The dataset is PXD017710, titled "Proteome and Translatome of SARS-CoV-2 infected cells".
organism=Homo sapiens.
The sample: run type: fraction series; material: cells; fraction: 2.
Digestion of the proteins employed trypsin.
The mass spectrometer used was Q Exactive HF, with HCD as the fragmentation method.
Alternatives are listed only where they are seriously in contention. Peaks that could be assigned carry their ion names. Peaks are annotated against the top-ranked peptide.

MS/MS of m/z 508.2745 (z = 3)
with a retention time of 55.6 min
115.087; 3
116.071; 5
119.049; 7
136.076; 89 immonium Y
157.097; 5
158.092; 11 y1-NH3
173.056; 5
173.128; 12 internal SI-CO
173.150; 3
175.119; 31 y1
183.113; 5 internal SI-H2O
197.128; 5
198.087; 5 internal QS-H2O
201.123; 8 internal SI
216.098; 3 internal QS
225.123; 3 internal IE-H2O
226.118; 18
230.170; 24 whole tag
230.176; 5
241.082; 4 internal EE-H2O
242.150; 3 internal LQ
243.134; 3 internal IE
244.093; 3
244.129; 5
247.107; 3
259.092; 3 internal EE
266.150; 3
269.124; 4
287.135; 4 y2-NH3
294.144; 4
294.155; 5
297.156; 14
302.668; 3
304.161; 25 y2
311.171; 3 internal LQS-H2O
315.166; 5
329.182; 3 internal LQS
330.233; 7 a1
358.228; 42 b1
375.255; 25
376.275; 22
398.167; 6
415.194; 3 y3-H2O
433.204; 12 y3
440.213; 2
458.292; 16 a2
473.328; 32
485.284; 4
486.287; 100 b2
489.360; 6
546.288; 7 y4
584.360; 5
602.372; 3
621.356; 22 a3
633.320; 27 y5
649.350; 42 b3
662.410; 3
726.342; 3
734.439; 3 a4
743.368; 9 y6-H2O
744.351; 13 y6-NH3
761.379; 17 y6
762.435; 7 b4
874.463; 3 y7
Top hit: (+229.16)-QQYLQSIEER (99%)
Modifications: a TMT 6/10/11-plex tag on the N-terminus
Calculated mass: 1521.7990 Da
Intensity explained: 72%
Bonds covered: 9 of 9
Source protein: Succinate dehydrogenase [ubiquinone] iron-sulfur subunit, mitochondrial (SDHB, P21912)
Protein positions: 168-177
Neutral mass: 1521.802 Da